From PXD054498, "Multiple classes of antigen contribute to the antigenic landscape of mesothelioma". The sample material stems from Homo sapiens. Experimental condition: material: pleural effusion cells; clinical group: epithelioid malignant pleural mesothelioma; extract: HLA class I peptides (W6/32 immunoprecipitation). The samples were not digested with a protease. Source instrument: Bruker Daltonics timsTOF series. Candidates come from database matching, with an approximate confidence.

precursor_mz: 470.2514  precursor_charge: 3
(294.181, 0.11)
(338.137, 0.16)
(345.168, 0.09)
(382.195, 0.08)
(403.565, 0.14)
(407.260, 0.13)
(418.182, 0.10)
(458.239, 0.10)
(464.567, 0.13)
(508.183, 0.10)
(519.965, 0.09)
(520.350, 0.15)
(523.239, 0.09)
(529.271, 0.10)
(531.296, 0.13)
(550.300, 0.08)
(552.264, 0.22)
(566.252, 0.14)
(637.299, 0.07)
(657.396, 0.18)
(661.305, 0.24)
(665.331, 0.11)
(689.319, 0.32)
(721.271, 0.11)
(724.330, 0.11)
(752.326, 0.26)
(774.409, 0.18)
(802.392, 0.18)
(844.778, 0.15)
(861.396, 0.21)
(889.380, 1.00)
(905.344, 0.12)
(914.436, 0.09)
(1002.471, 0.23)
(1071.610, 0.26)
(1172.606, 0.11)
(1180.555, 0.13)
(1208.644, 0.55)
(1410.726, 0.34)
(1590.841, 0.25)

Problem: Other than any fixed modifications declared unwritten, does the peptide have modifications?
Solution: No, none.

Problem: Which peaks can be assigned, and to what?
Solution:
- y2, 294.181
- b3, 338.137
- y3, 407.260
- precursor-NH3 3+, 464.567
- y4, 520.350
- LWHI internal, 550.300
- b5, 566.252
- y5, 657.396
- a6, 724.330
- b6, 752.326
- a7, 861.396
- b7, 889.380
- b8, 1002.471
- y8, 1071.610
- y9, 1208.644

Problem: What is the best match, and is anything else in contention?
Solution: AEHDLWHIIKF
Estimated confidence: 0.99